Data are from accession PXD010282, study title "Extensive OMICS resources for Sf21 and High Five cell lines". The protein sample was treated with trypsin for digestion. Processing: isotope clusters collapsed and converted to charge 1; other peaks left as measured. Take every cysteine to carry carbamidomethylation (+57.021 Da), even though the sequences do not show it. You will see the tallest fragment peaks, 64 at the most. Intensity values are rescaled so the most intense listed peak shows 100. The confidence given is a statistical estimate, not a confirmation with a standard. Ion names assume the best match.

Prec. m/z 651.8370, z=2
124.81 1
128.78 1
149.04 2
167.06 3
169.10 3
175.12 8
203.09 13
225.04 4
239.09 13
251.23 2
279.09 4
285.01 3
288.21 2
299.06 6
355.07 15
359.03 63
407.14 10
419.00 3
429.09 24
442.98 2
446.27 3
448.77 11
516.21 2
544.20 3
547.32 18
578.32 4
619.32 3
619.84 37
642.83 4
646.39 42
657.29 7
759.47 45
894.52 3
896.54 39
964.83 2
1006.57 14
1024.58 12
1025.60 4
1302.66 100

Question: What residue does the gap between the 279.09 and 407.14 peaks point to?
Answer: gap=128.05; residue=glutamine (Q); residue mass=128.06

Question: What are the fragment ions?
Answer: y1 at 175.12 | b2 at 279.09 | b3 at 407.14 | y4 at 446.27 | y8(2+) at 448.77 | a4 at 516.21 | b4 at 544.20 | y5 at 547.32 | y10(2+) at 578.32 | precursor-CH4SO(2+) at 619.84 | precursor-H2O(2+) at 642.83 | y6 at 646.39 | b5 at 657.29 | y7 at 759.47 | y8 at 896.54 | y9-H2O at 1006.57 | y9 at 1024.58 | precursor at 1302.66

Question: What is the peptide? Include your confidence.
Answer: M(+15.99)MQHLVTSALR [highly likely, 95%]

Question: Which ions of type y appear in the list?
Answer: y1, y4, y5, y6, y7, y8, y9 and y10.